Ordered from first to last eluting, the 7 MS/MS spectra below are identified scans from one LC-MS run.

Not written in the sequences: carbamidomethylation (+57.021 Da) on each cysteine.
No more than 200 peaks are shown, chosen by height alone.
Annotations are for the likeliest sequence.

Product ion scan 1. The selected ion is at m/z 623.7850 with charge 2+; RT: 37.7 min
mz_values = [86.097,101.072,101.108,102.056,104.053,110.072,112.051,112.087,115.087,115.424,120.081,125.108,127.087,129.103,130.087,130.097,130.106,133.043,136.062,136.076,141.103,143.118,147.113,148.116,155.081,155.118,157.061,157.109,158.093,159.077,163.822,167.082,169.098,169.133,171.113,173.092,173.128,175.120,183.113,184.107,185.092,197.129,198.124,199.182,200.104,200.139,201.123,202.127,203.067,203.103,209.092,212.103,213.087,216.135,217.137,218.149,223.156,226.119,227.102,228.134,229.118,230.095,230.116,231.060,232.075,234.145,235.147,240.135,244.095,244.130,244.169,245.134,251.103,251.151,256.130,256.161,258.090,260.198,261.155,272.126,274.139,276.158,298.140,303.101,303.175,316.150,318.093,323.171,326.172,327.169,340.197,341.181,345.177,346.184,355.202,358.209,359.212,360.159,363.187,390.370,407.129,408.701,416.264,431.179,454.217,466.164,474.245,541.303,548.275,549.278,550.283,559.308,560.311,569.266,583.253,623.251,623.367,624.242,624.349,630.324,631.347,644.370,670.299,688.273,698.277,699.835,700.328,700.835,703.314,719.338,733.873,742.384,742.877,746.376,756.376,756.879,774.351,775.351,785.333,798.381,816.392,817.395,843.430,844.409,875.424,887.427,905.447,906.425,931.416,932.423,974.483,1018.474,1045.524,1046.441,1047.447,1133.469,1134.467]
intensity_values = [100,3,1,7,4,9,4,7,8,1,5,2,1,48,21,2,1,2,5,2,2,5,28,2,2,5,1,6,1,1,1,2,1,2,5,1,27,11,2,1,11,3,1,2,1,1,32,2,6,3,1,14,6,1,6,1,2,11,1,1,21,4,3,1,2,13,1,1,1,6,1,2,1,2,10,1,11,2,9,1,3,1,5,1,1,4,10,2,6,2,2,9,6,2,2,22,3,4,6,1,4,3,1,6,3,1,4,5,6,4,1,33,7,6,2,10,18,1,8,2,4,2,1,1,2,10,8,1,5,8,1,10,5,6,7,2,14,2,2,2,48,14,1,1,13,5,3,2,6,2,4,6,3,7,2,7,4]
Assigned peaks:
Imm-L/I 86.097
y1-H2O 129.103
y7 816.392
y5 559.308
b2 201.123
y1 147.113
a2 173.128
y1-NH3 130.087
int(VE) 229.118
y7 M+1 817.395
y2 234.145
int(DP-CO) 185.092
int(PC) 258.090
int(SDD) 318.093
y6 719.338
y9 1046.441
y5 M+1 560.311
y10 1133.469
Imm-E 102.056
y3-H2O 345.177
int(DP) 213.087
y8 931.416
int(PVE) 326.172
b4 431.179
int(SD) 203.067
y3 363.187
b3-H2O 298.140
y5-H2O 541.303
y10 M+1 1134.467
int(PC-CO) 230.095
b3 316.150
y7(2+) 408.701
int(PV) 197.129
y9 M+1 1047.447
b2-H2O 183.113
y3-H2O M+1 346.184
Imm-C(cam) 133.043
b2 M+1 202.127
int(PCPVE) 583.253
y7-H2O 798.381
y8 M+1 932.423
y1 M+1 148.116
int(PV-CO) 169.133
y2-H2O 216.135
Imm-K 101.108
y2 M+1 235.147
int(DD) 231.060
y1-H2O M+1 130.106
Putative IDs:
- LSDDPCPVESK: 0.99
Modified residues: only the fixed ones
Precursor mass error: +0.6 ppm
Cleavages seen: 9 of 10
Protein match: Mediator of RNA polymerase II transcription subunit 14 (MED14, O60244)
Protein's organism: Homo sapiens
Order taken from the database: P7-V8

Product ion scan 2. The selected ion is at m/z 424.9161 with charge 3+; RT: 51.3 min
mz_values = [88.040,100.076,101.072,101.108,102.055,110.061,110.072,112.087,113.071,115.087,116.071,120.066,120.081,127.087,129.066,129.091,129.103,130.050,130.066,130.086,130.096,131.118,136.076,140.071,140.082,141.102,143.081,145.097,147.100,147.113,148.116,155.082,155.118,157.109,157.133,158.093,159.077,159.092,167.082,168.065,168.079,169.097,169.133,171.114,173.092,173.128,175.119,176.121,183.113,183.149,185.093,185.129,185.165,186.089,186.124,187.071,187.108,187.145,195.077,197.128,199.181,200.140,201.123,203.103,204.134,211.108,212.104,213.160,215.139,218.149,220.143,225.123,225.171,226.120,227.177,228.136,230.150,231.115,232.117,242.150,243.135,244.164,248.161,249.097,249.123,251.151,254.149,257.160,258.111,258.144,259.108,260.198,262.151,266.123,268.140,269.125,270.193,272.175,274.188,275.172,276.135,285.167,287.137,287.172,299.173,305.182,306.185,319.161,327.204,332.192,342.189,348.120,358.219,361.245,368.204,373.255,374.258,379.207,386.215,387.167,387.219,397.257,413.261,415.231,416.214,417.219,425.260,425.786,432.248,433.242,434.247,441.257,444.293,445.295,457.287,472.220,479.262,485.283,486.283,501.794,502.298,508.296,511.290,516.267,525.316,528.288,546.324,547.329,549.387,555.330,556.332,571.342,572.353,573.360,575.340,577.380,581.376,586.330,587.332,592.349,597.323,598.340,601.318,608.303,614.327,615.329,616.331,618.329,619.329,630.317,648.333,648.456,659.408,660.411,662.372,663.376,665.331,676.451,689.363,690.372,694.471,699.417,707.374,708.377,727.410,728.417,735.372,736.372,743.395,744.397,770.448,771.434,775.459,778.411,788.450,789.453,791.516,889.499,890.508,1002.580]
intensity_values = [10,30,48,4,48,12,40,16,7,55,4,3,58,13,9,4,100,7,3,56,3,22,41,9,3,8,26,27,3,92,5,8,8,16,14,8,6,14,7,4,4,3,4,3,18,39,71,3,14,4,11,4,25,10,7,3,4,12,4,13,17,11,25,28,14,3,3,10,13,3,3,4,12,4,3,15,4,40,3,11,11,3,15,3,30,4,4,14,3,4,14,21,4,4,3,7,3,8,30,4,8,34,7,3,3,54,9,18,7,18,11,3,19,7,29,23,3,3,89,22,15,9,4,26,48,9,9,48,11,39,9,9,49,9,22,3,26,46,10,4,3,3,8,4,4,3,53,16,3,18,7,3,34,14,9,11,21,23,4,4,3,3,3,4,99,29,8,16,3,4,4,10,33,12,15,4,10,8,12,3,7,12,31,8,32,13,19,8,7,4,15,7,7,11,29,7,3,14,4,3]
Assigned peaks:
y1-H2O 129.103
b5 614.327
y1 147.113
b3 386.215
y1-NH3 130.086
y3 305.182
y5 546.324
Imm-Q 101.072
y4-NH3 416.214
Imm-E 102.055
b4 485.283
y4 433.242
b2 285.167
y6 659.408
b6 727.410
y7 788.450
b5 M+1 615.329
b3-H2O 368.204
y4-H2O 415.231
a5 586.330
a4 457.287
a3 358.219
Imm-R-NH3 112.087
y5 M+1 547.329
b3 M+1 387.219
y7-H2O 770.448
y2 248.161
b6 M+1 728.417
a6 699.417
y6 M+1 660.411
b4 M+1 486.283
y4-NH3 M+1 417.219
y3 M+1 306.185
y4 M+1 434.247
b5 M+2 616.331
int(QGT-H2O) 269.125
y7 M+1 789.453
int(QGT) 287.137
y1 M+1 148.116
Imm-K 101.108
a5 M+1 587.332
y2-NH3(2+) 116.071
y2-H2O 230.150
y3-H2O 287.172
int(LQG) 299.173
b2-NH3 268.140
Putative IDs:
- RQTVELLQGTK: 0.99
Modified residues: none
Precursor mass error: +5.3 ppm
Cleavages seen: 9 of 10
Protein match: Protein bicaudal C homolog 1 (BICC1, Q9H694)
Protein's organism: Homo sapiens
Order taken from the database: R1-Q2

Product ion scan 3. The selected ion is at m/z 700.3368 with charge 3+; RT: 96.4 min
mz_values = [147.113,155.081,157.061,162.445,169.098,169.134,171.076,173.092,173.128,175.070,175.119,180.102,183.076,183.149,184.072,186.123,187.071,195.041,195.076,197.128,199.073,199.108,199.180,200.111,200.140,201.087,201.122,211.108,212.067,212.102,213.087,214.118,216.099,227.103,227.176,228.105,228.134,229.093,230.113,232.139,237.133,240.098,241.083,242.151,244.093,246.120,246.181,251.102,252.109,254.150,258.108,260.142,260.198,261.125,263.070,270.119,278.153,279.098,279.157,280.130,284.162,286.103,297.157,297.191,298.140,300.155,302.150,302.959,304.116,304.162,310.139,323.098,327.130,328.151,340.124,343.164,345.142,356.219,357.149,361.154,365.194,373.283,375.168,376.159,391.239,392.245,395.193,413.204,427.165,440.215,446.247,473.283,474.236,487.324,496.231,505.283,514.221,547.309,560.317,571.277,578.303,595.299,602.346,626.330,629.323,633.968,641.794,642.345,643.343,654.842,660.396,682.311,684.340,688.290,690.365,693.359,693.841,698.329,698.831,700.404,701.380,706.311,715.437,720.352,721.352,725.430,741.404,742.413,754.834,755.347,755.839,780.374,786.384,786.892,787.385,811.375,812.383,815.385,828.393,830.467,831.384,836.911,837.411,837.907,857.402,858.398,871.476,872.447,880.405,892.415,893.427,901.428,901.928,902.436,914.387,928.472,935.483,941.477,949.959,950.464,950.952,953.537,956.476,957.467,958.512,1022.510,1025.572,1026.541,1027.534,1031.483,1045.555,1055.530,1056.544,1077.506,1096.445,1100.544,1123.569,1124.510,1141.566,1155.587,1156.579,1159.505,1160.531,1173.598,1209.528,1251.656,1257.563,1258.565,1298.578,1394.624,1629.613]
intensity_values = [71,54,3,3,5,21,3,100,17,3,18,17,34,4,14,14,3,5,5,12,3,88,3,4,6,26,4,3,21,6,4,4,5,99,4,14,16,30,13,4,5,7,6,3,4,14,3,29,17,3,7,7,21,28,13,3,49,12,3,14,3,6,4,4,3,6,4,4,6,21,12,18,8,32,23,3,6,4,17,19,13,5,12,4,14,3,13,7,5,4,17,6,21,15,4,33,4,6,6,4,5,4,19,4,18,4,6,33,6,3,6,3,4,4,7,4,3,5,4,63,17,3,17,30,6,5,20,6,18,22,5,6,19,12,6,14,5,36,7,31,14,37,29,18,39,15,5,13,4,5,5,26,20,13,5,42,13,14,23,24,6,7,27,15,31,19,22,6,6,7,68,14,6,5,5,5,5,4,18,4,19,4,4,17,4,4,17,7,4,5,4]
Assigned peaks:
a2 173.092
y1 147.113
y2 278.153
y14(2+) 836.911
b2-H2O 183.076
y4 505.283
y5 642.345
int(PET) 328.151
y14(2+) M+1 837.411
y2-NH3 261.125
b2 201.087
y15(2+) 901.428
y16(2+) M+1 950.464
y16(2+) 949.959
y15(2+) M+1 901.928
y6 741.404
y13(2+) 786.384
y14(2+) M+2 837.907
y3 391.239
b3-H2O 280.130
y15(2+) M+2 902.436
y7 872.447
int(HNI) 365.194
y13(2+) M+1 786.892
int(PET-H2O) 310.139
y2-H2O 260.142
y14-NH3(2+) 828.393
y5 M+1 643.343
y6 M+1 742.413
y9 1100.544
b10-H2O 1096.445
y15-H2O(2+) 892.415
y11(2+) 693.359
int(HNIM) 496.231
y11-H2O(2+) 684.340
b11-H2O 1209.528
y3 M+1 392.245
y2 M+1 279.157
b3 298.140
Putative IDs:
- EAPETGEERDLMVHNIMK: 0.99
Modified residues: none
Precursor mass error: +3.0 ppm
Cleavages seen: 13 of 17
Protein match: Nucleolar protein 9 (NOP9, Q86U38)
Protein's organism: Homo sapiens
Order taken from the database: E1-A2, G6-E7, E8-R9, D10-L11

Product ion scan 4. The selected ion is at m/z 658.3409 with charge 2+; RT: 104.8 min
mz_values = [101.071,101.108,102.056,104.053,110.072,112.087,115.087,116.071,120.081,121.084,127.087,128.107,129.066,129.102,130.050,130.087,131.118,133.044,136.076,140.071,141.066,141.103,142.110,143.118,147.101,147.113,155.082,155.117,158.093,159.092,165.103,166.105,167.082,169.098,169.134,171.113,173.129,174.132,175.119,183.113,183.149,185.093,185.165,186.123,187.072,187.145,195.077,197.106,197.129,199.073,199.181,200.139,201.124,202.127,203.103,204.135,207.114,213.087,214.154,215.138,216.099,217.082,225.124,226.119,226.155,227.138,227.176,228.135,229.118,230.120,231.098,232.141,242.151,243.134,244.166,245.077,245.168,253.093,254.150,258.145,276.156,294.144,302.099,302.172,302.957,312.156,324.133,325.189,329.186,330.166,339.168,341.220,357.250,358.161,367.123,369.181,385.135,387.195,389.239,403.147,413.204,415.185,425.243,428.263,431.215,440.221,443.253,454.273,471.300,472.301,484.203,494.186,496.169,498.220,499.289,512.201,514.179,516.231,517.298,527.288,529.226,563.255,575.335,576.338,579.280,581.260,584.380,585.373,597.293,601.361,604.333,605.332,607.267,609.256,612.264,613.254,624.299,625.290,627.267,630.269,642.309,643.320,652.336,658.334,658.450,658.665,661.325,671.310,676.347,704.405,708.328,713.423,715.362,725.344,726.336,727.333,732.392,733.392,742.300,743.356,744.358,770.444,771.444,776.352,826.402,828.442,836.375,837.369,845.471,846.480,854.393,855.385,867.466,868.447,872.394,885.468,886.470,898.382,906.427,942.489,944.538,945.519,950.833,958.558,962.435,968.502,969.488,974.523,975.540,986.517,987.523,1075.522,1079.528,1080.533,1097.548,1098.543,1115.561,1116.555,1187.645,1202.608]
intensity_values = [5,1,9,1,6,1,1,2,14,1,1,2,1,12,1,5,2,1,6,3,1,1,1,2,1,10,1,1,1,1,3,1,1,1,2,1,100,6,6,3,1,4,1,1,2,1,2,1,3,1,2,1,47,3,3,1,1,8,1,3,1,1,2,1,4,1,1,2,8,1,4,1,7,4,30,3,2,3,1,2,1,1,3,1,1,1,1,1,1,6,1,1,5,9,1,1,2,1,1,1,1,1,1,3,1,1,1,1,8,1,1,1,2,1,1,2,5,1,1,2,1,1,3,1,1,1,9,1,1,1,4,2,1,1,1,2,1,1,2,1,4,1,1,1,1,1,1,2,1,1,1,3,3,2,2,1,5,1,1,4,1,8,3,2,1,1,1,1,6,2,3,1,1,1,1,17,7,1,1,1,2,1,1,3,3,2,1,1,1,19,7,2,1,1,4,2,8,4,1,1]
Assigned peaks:
a2 173.129
b2 201.124
y2 244.166
y9 986.517
y8 885.468
y1-H2O 129.102
y1 147.113
Imm-E 102.056
y5 584.380
y10 1115.561
y7 770.444
int(ET-H2O) 213.087
y8 M+1 886.470
y9 M+1 987.523
b3 330.166
a2 M+1 174.132
y3 357.250
y1-NH3 130.087
y2-H2O 226.155
int(LE) 243.134
y10-H2O 1097.548
int(ET) 231.098
y10 M+1 1116.555
int(LE-CO) 215.138
int(N[Deamidated]GE) 302.099
y6 713.423
b2 M+1 202.127
int(ET-CO) 203.103
b2-H2O 183.113
y7 M+1 771.444
int(IN) 228.135
y2 M+1 245.168
y10-H2O M+1 1098.543
int(GE) 187.072
y9-H2O 968.502
int(LE-H2O) 225.124
y8-NH3 868.447
b4 431.215
int(N[Deamidated]GEI) 415.185
int(INL) 341.220
y9-NH3 969.488
int(TN[Deamidated]) 217.082
int(ETN[Deamidated]G) 403.147
b3-H2O 312.156
int(TN[Deamidated]-H2O) 199.073
y8-H2O 867.466
Imm-K 101.108
int(IN-CO) 200.139
a3 302.172
b4-H2O 413.204
y2-NH3 227.138
int(NLP) 325.189
Putative IDs:
- SLETN[Deamidated]GEINLPK: 0.99
Modified residues: deamidation on N5
Precursor mass error: +0.4 ppm
Cleavages seen: 9 of 11
Protein match: E3 ubiquitin-protein ligase RNF213 (RNF213, Q63HN8)
Protein's organism: Homo sapiens
Order taken from the database: S1-L2, I8-N9

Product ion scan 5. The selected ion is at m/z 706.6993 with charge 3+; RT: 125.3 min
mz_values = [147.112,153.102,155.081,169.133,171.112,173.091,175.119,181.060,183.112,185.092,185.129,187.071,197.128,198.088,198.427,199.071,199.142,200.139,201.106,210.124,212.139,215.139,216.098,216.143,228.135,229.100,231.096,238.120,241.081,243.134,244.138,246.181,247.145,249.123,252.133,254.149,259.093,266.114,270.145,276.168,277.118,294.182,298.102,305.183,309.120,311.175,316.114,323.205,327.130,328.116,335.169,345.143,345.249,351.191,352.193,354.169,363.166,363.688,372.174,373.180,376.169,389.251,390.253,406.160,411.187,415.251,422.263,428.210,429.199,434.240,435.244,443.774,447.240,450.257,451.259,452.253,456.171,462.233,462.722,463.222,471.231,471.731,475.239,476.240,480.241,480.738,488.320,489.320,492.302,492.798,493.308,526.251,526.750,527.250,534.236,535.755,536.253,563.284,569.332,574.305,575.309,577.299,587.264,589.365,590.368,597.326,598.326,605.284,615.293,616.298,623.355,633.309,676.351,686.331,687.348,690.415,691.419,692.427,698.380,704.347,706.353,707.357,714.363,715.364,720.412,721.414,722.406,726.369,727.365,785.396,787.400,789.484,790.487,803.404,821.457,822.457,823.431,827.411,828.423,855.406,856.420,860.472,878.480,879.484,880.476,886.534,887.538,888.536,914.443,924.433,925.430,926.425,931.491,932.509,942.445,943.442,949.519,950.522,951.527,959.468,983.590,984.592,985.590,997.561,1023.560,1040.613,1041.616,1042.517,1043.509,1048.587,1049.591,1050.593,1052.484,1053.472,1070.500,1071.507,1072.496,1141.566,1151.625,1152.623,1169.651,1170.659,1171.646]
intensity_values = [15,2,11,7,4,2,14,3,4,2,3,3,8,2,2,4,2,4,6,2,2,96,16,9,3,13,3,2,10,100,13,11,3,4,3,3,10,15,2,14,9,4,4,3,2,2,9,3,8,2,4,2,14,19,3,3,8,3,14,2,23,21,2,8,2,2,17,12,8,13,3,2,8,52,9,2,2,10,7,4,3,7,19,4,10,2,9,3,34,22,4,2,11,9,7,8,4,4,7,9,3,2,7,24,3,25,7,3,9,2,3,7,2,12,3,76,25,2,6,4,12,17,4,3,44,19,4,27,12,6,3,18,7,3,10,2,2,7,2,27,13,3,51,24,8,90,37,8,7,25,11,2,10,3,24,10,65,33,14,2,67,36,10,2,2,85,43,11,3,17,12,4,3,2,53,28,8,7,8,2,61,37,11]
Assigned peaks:
y8 886.534
y10 1040.613
y6 690.415
y9 983.590
y17-H2O(2+) 949.519
y11 1169.651
y10 M+1 1041.616
y8 M+1 887.538
y11 M+1 1170.659
y9 M+1 984.592
y9(2+) 492.302
y6 M+1 691.419
y5 589.365
y3 389.251
y7 789.484
y1 175.119
int(LEE) 372.174
y2 276.168
y9 M+2 985.590
int(EEG) 316.114
y4 488.320
int(LEEG) 429.199
y8 M+2 888.536
y7 M+1 790.487
int(PPV) 294.182
int(EEG-H2O) 298.102
int(LEE-H2O) 354.169
y5 M+1 590.368
y4 M+1 489.320
int(GPP) 252.133
y6 M+2 692.427
int(LEE) M+1 373.180
y3 M+1 390.253
y8(2+) 443.774
Putative IDs:
- [Acetyl]-CDLYLLEEGPPVTTVLTR: 0.99
Modified residues: acetylation on the N-terminus
Precursor mass error: +2.2 ppm
Cleavages seen: 11 of 17
Protein match: Pyruvate dehydrogenase E1 component subunit alpha, testis-specific form, mitochondrial (PDHA2, P29803)
Protein's organism: Homo sapiens
Order taken from the database: C1-E7
Looks chimeric with: RGHVFEESQVAGTPMFVVK, 3+, precursor 706.70. Ions: y1 147.112, y2 246.181, y3 345.249, b3 351.191, b4 450.257, b5 597.326, y5 623.355, y6 720.412, b6 726.369, y7 821.457, b7 855.406, y8 878.480, b8 942.445, y10 1048.587, b9 1070.500

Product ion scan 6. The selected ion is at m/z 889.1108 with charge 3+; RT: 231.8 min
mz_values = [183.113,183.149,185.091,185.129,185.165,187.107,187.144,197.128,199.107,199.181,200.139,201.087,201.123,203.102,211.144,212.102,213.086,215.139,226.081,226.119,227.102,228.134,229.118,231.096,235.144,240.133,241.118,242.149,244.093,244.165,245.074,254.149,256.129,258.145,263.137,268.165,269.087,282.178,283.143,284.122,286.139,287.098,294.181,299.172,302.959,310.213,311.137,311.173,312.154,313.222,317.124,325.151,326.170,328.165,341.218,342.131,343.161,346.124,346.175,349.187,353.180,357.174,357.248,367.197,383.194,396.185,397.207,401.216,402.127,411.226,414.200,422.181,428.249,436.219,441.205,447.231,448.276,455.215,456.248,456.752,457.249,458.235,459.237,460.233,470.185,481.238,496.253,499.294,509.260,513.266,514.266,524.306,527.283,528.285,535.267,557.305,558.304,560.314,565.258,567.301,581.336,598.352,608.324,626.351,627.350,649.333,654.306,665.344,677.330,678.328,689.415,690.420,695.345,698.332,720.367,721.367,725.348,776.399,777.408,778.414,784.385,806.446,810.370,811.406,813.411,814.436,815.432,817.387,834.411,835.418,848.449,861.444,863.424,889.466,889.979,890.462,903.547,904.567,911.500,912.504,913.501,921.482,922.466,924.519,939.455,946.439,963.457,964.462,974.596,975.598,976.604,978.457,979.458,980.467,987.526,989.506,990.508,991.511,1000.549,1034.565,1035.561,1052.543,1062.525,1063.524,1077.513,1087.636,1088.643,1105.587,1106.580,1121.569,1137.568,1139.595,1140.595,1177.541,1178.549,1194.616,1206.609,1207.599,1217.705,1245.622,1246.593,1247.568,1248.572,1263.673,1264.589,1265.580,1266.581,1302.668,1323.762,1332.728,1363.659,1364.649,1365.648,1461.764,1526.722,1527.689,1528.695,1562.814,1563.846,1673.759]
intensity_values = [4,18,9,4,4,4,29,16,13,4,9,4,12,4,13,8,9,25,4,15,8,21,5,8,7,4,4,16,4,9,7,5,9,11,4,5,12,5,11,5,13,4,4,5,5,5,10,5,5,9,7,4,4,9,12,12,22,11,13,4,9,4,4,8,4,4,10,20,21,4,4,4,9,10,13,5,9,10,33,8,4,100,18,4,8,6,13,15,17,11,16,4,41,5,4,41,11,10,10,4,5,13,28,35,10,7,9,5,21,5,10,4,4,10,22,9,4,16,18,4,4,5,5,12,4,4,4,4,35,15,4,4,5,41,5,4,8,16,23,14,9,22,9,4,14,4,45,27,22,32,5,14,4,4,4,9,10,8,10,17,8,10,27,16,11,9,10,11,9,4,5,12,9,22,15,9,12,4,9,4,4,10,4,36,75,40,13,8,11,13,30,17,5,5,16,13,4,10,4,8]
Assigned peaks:
y4 458.235
y11 1264.589
y8 963.457
y5 557.305
b6 527.283
y7 834.411
b7 626.351
b5 456.248
y12 1363.659
y9 1062.525
y8 M+1 964.462
b4 343.161
y6 720.367
y10 1177.541
int(PAPTFY) 677.330
int(GLG) 228.134
y3 401.216
y4 M+1 459.237
int(GLA) 242.149
int(PAPTF) 514.266
y13 1526.722
y9 M+1 1063.524
y10 M+1 1178.549
y7 M+1 835.418
b3 286.139
a7 598.352
int(PTF) 346.175
y4-NH3 441.205
int(GLGL) 341.218
b12 1139.595
a3 258.145
y5 M+1 558.304
b7 M+1 627.350
y11-NH3 1247.568
a5 428.249
y6 M+1 721.367
b12 M+1 1140.595
int(PTF-H2O) 328.165
int(PAPT) 367.197
b13 1302.668
y14 1673.759
int(AVP) 268.165
int(GPE) 284.122
b6 M+1 528.285
int(PAPTFY) M+1 678.328
int(VGP) 254.149
y7-NH3 817.387
y11-H2O 1246.593
y8-NH3 946.439
int(PTFYVS) 695.345
y11-NH3 M+1 1248.572
int(VGPE) 383.194
b4-H2O 325.151
b5 M+1 457.249
Putative IDs:
- DGLGLAVPAPTFYVSDVENYVGPER: 0.99
Modified residues: none
Precursor mass error: +1.3 ppm
Cleavages seen: 17 of 24
Protein match: Lysine-specific demethylase PHF2 (PHF2, O75151)
Protein's organism: Homo sapiens
Order taken from the database: D1-L3, P8-T11, P23-R25

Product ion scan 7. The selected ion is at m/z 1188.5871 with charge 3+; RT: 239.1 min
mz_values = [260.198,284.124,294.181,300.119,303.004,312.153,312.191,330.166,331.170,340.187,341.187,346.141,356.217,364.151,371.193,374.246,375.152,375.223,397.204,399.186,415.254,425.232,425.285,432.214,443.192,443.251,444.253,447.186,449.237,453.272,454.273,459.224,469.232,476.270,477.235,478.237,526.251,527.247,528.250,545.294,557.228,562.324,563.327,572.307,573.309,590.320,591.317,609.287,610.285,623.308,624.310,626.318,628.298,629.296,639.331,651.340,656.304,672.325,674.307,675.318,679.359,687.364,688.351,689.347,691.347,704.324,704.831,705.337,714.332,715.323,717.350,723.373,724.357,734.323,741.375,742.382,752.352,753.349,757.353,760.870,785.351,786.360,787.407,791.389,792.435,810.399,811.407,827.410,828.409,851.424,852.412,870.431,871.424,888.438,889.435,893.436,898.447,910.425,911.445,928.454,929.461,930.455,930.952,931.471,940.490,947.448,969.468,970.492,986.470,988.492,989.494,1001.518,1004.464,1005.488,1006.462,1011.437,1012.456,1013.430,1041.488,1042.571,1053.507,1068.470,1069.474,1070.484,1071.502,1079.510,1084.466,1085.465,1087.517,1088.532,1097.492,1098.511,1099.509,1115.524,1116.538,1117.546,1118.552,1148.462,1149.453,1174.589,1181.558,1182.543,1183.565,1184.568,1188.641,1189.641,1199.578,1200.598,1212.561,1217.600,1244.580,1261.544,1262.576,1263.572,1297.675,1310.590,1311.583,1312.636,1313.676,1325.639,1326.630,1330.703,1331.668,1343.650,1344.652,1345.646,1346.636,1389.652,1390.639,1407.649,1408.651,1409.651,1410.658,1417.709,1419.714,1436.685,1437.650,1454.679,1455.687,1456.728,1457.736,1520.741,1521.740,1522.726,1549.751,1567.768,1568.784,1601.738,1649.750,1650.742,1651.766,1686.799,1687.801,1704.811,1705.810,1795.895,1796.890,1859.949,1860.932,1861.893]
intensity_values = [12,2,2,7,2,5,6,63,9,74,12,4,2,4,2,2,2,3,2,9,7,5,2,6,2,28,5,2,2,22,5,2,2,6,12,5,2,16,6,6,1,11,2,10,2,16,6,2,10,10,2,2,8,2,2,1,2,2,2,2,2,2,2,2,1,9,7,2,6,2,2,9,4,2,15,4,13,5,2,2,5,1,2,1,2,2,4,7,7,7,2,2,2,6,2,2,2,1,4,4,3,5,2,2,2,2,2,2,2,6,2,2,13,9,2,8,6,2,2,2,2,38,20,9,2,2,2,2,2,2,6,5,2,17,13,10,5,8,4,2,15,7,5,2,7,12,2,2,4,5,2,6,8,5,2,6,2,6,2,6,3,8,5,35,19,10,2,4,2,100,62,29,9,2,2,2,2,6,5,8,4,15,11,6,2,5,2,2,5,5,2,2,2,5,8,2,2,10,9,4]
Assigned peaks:
y12 1407.649
int(EPL) 340.187
b3 330.166
y12 M+1 1408.651
y9 1068.470
y12-CH4SO 1343.650
y12 M+2 1409.651
b4 443.251
int(PLEL) 453.272
y9 M+1 1069.474
y12-CH4SO M+1 1344.652
int(PSDVQ) 527.247
b5 590.320
y10 1181.558
y13 1520.741
y6 752.352
int(EPL) M+1 341.187
y2 260.198
a5 562.324
y13 M+1 1521.740
y12-CH4SO M+2 1345.646
y16 1859.949
b5-H2O 572.307
y5 623.308
y12(2+) 704.324
y12 M+3 1410.658
y9 M+2 1070.484
int(PSDV) 399.186
b3 M+1 331.170
int(PSDVQT) 628.298
y8 1011.437
b12 1330.703
y13-CH4SO 1456.728
b16 M+1 1705.810
y12(2+) M+1 704.831
y7 851.424
int(PSD) 300.119
a4 415.254
y11 1310.590
b9 988.492
y4 476.270
int(PSDVQ) M+1 528.250
y16(2+) 930.455
b4 M+1 444.253
y14 1649.750
y5(2+) 312.153
b16 1704.811
y14 M+1 1650.742
int(PLEL) M+1 454.273
b4-H2O 425.232
b11 1217.600
y6 M+1 753.349
y13-CH4SO M+1 1457.736
y12-H2O 1389.652
y3 375.223
int(PELGCV) 656.304
y6-CH4SO 688.351
y12-CH4SO(2+) 672.325
y12(2+) M+2 705.337
y13(2+) 760.870
b16-NH3 1687.801
b9-H2O 970.492
int(GEP) 284.124
y11 M+1 1311.583
b11-H2O 1199.578
y16(2+) M+1 930.952
y5 M+1 624.310
int(STGE) 375.152
int(PSDVQT) M+1 629.296
b9 M+1 989.494
b5-H2O M+1 573.309
int(ELL) 356.217
y17-NH3(2+) 986.470
b8-H2O 871.424
b12-NH3 1313.676
y8-CH4SO 947.448
int(FPSD) 447.186
int(LLF) 374.246
int(EPLE) 469.232
b13 1417.709
b6 687.364
b16-H2O 1686.799
b11-NH3 1200.598
a5 M+1 563.327
Putative IDs:
- SELLFPSDVQTLSTGEPLELPELGCVEM[Oxidation]TDLK: 0.99
Modified residues: oxidation on M28
Precursor mass error: +2.4 ppm
Cleavages seen: 22 of 31
Protein match: Condensin complex subunit 2 (NCAPH, Q15003)
Protein's organism: Homo sapiens
Order taken from the database: S1-L3, S7-V9, Q10-T11, T14-E16, P17-L18, L31-K32

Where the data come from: The sample originates from Homo sapiens. Sample conditions: material: cell line; strain: JHOS4. The proteins were cleaved with trypsin. Fragmentation was done with HCD.